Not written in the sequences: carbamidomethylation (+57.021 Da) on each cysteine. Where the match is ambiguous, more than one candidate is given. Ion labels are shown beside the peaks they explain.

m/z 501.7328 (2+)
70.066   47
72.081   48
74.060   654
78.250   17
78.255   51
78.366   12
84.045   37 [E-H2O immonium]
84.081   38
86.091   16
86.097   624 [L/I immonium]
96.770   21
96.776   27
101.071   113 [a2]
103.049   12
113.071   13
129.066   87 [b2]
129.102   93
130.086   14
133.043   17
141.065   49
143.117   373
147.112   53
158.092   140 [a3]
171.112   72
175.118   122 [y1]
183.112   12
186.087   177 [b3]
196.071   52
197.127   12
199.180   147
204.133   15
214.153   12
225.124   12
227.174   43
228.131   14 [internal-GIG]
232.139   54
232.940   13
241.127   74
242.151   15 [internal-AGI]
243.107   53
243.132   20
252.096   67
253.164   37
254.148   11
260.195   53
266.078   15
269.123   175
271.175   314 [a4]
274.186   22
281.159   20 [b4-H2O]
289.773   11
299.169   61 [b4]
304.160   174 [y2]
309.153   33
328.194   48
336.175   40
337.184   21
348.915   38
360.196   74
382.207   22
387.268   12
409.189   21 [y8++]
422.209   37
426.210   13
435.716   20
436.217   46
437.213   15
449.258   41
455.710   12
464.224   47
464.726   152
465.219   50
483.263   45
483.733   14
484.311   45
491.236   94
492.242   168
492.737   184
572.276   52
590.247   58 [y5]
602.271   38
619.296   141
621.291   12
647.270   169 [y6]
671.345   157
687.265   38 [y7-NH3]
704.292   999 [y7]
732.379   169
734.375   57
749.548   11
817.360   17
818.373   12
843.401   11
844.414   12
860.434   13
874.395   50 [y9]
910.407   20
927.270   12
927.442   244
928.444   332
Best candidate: GAGIGGGNDER
Confidence in the match: 0.50
Close rivals: GAGLGGGNDER, 0.50
These differ only by I and L, which have the same mass.
Precursor neutral mass: 1001.451 Da

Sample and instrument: Sample details: organism: Synechococcus; treatment: cyanophage infection. Enzyme used for proteolysis: trypsin. These are HCD spectra acquired on Q Exactive.